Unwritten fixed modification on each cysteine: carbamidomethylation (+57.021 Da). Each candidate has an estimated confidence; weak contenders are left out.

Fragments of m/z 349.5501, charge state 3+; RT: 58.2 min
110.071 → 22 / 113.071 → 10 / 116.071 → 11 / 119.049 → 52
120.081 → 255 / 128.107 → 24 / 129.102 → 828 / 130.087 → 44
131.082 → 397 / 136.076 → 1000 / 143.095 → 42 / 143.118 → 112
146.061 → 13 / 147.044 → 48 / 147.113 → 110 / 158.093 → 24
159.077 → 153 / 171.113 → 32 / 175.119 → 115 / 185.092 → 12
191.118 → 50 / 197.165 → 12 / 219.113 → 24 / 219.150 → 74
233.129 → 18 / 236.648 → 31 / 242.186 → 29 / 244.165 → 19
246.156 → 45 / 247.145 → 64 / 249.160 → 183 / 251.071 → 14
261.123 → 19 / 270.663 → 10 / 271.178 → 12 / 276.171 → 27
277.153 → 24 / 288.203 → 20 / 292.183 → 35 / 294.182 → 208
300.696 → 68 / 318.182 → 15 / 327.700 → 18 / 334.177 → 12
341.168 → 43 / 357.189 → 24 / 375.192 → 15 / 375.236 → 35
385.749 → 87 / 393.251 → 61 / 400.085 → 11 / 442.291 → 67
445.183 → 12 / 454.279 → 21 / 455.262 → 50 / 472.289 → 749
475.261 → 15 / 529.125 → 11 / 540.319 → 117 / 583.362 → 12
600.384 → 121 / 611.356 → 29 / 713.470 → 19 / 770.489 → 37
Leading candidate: YLGLKPSLR (prob. 99%)
Modifications: none; Molecular formula: C49H83N13O12; Calculated mass: 1045.6284 Da; Precursor mass error: +0.1 ppm; Intensity explained: 50%; Taxon: Bombyx mori; Measured neutral mass: 1045.628 Da; Order not shown by the fragments: none
What each peak is: {"175.12": "y1", "288.20": "y2", "375.24": "y3", "472.29": "y4", "236.65": "y4^2+", "600.38": "y5", "300.70": "y5^2+", "713.47": "y6", "770.49": "y7", "385.75": "y7^2+", "442.29": "y8^2+", "277.15": "b2", "334.18": "b3", "158.09": "y1-NH3", "271.18": "y2-NH3", "454.28": "y4-H2O", "455.26": "y4-NH3", "583.36": "y5-NH3", "292.18": "y5-NH3^2+", "327.70": "b6-H2O^2+", "249.16": "a2", "143.12": "internal LG-CO", "171.11": "internal LG", "185.09": "internal PS", "242.19": "internal LK", "136.08": "Y immonium"}

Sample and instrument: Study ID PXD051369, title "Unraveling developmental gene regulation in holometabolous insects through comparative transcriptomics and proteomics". Sampled organism(s): Bombyx mori. Sample details: material: whole animal; time: pupa, day 3 post-pupation; stage: pupa. Digestion protease: trypsin. Instrument = Orbitrap Exploris 480; fragmentation = HCD.